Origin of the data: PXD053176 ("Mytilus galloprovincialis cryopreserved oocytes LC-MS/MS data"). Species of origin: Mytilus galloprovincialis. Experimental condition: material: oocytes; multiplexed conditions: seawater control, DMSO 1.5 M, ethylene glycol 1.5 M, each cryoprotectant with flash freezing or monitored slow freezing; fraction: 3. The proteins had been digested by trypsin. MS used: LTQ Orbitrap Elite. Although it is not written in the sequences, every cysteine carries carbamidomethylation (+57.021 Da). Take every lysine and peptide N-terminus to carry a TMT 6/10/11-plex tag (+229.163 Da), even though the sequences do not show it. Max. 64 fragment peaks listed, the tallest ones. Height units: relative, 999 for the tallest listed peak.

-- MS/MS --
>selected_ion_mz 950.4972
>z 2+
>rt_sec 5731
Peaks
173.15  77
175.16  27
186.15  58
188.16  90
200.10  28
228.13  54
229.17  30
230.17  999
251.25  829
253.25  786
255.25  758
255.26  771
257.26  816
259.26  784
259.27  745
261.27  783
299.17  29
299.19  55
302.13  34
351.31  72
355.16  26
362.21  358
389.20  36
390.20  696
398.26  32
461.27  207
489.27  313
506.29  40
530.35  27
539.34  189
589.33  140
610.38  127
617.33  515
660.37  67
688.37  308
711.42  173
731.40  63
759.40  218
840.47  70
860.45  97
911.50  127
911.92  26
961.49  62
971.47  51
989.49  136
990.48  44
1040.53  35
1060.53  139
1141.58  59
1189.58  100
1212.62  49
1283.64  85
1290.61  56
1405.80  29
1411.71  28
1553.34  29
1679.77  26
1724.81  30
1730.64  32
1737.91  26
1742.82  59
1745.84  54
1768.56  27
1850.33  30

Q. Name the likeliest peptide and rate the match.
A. CVQAATEAETAKY (99%)

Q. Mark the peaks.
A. intact tag = 230.17 | internal VQA = 299.17 | internal ATE = 302.13 | a1 = 362.21 | b1 = 390.20 | a2 = 461.27 | b2 = 489.27 | internal TAK = 530.35 | y2 = 539.34 | a3 = 589.33 | y3 = 610.38 | b3 = 617.33 | a4 = 660.37 | b4 = 688.37 | y4 = 711.42 | a5 = 731.40 | b5 = 759.40 | y5 = 840.47 | b6 = 860.45 | y6 = 911.50 | b7 = 989.49 | b8 = 1060.53 | y8 = 1141.58 | b9 = 1189.58 | y9 = 1212.62

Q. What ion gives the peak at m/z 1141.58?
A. The ion observed at m/z 1141.58 is y8. It represents the last 8 residues (TEAETAKY), charge 1+.